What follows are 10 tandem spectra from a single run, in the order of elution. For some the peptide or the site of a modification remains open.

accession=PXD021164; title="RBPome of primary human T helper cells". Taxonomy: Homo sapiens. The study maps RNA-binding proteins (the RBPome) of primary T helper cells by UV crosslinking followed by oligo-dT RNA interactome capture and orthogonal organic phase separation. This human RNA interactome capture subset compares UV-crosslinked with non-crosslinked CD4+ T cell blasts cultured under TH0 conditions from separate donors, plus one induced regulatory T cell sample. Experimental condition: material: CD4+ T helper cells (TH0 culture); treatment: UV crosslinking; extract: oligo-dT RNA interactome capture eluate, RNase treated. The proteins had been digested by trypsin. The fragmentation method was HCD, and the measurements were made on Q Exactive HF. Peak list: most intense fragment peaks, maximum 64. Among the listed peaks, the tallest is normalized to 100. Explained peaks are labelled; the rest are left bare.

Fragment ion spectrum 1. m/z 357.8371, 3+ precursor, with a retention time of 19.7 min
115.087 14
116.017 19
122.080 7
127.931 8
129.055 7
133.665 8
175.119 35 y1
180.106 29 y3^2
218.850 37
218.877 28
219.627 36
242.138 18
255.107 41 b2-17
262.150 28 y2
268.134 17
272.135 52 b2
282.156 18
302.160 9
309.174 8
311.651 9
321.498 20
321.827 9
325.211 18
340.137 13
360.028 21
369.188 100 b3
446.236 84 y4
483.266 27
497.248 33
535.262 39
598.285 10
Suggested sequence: DRPPC[+57.0215]SPSR
Match confidence: 99%
Close rivals: n/a

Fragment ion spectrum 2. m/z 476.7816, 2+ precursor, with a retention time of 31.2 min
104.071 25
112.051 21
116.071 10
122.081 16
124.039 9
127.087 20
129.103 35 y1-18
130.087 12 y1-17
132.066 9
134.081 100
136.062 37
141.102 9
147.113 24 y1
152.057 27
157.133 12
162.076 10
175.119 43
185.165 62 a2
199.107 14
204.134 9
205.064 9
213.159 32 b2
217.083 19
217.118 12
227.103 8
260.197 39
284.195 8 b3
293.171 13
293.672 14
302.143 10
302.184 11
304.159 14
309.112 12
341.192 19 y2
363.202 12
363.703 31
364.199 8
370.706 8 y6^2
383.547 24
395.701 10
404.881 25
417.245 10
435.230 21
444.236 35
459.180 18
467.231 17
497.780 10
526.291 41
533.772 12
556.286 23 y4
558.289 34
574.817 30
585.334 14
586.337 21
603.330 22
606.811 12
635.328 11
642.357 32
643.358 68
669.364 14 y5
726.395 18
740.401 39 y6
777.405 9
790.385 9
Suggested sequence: VLALSQH[+57.0215]K
Match confidence: 70%
Close rivals: n/a

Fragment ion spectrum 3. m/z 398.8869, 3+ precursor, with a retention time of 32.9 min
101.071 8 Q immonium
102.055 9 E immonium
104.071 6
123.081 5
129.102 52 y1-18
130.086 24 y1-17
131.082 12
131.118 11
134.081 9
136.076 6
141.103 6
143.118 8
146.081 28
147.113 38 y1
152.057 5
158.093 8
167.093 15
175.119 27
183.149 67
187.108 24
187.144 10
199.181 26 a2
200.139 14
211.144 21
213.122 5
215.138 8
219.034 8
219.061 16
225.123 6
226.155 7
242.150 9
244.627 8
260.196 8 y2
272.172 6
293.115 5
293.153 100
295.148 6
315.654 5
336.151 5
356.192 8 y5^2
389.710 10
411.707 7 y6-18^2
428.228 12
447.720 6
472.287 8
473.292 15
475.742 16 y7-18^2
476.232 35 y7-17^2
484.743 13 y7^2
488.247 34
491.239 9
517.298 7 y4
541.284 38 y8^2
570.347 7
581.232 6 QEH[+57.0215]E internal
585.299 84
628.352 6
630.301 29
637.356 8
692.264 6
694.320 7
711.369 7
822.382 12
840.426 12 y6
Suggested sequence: ILQEH[+57.0215]EQIK
Match confidence: 75%
Close rivals: n/a

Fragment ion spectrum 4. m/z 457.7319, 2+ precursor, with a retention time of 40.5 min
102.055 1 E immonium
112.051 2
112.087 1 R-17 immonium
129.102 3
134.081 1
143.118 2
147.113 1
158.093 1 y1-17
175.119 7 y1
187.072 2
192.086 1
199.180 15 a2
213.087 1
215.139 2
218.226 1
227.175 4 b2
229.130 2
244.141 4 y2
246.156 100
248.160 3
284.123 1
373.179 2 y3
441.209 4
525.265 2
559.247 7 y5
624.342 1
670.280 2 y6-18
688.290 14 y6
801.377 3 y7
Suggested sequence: LLEGEES[-18.0106]R
Match confidence: 85%
Close rivals: n/a

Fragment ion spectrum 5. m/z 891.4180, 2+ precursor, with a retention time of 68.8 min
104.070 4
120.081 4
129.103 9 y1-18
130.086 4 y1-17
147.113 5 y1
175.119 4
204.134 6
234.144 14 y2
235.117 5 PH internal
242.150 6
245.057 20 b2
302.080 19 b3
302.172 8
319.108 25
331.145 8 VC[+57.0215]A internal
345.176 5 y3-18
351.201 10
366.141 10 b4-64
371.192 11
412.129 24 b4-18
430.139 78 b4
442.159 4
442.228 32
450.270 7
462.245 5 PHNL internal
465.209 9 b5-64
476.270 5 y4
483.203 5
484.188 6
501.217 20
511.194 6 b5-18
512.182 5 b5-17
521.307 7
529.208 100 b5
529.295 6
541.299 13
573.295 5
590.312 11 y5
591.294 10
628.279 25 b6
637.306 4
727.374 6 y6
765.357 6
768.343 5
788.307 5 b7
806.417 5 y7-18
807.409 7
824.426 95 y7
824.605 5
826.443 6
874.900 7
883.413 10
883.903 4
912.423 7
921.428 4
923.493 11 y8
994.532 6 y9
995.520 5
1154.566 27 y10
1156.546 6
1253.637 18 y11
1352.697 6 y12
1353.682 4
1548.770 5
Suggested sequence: M[+15.9949]N[-17.0265]GQVVC[+57.0215]AVPHNLESK
Match confidence: 65%
Close rivals: M[+15.9949]NGQ[-17.0265]VVC[+57.0215]AVPHNLESK 5%
The site of the modification is ambiguous.

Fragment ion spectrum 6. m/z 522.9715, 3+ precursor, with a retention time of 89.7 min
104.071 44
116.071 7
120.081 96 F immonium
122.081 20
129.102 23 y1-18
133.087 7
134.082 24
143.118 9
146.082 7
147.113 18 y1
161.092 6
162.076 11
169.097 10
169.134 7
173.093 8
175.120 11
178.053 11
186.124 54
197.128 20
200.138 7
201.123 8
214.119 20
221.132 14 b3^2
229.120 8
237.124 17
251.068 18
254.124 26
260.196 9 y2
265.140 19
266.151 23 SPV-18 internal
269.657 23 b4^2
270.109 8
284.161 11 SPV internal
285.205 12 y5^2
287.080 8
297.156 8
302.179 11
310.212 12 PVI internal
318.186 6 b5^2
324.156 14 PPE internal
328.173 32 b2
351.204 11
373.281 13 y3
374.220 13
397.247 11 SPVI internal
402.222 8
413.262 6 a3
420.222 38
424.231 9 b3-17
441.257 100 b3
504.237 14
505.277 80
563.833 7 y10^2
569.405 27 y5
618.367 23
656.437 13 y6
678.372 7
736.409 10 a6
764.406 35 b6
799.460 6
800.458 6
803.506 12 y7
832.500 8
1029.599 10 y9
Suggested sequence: [+57.0215]-NRLPPEFSPVIIK
Match confidence: 70%
Close rivals: n/a

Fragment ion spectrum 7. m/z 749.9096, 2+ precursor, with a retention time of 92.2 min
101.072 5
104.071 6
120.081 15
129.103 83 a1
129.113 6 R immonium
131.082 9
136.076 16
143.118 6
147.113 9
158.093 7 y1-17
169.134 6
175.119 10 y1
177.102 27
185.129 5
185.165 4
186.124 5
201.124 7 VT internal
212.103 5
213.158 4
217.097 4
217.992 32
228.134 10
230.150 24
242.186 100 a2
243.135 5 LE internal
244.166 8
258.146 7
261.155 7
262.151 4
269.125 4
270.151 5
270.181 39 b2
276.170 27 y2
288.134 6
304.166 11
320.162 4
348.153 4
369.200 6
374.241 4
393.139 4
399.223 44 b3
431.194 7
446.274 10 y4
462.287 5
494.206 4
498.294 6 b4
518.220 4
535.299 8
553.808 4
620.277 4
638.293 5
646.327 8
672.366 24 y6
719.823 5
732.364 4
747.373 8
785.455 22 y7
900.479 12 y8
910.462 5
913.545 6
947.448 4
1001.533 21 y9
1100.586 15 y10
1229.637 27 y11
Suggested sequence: [+57.0215]-VLEVTDLPEGITR
Match confidence: 65%
Close rivals: n/a

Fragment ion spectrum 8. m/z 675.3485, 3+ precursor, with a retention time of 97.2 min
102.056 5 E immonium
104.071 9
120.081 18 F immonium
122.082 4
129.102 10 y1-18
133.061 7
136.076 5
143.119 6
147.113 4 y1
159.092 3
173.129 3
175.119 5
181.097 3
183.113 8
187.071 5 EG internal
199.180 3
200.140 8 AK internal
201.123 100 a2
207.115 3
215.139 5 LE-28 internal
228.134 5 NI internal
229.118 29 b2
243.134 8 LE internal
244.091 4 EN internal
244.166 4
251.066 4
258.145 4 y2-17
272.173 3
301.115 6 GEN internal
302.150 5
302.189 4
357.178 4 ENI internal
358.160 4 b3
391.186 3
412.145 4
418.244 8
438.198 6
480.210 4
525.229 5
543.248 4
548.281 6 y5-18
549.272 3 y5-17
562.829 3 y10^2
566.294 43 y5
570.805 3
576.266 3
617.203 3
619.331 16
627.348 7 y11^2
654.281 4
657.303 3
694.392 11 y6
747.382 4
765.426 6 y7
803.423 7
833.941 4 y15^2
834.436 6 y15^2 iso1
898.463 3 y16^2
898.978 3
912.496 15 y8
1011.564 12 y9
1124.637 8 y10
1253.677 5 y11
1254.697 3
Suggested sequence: DLEGENIEIVFAKPPD[-18.0106]QK
Match confidence: 85%
Close rivals: n/a

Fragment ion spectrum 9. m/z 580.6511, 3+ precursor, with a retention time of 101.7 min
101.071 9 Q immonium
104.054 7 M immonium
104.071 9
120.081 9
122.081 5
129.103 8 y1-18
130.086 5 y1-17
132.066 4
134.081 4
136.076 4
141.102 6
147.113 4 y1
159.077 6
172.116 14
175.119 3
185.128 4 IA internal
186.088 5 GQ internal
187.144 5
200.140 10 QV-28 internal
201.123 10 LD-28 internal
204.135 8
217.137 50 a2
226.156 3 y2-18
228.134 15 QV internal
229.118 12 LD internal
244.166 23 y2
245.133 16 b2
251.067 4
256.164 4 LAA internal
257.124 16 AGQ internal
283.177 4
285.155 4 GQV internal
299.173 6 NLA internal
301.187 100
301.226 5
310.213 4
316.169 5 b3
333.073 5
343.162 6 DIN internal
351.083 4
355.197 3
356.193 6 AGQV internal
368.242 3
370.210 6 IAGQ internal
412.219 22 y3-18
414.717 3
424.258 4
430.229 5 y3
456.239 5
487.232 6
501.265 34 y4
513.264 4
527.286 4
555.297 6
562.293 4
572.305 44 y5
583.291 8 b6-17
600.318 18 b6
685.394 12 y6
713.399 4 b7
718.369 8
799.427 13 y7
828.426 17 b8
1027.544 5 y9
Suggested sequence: MIAGQVLDINLAAE[+57.0215]PK
Match confidence: 65%
Close rivals: n/a

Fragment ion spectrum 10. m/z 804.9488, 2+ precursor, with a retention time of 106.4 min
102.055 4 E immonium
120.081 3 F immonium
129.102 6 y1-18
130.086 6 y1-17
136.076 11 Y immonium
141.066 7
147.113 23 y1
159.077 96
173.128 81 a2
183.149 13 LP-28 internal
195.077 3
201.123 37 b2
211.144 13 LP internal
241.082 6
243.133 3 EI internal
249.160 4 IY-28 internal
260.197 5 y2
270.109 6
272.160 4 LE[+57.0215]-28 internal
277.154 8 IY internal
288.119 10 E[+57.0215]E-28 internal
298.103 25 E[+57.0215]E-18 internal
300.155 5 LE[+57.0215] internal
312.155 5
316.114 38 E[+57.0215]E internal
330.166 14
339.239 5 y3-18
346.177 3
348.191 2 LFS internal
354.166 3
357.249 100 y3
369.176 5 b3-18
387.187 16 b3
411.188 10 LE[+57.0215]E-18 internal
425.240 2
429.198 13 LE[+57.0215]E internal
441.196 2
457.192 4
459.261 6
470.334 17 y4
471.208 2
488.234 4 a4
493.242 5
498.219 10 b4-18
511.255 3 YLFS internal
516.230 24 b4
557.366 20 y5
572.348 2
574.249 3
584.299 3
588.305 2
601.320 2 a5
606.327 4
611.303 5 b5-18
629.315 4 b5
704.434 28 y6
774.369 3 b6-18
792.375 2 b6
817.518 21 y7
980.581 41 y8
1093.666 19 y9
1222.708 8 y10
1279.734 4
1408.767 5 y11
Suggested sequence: SLE[+57.0215]EIYLFSLPIK
Match confidence: 60%
Close rivals: SLEE[+57.0215]IYLFSLPIK 15%
The site of the modification is ambiguous.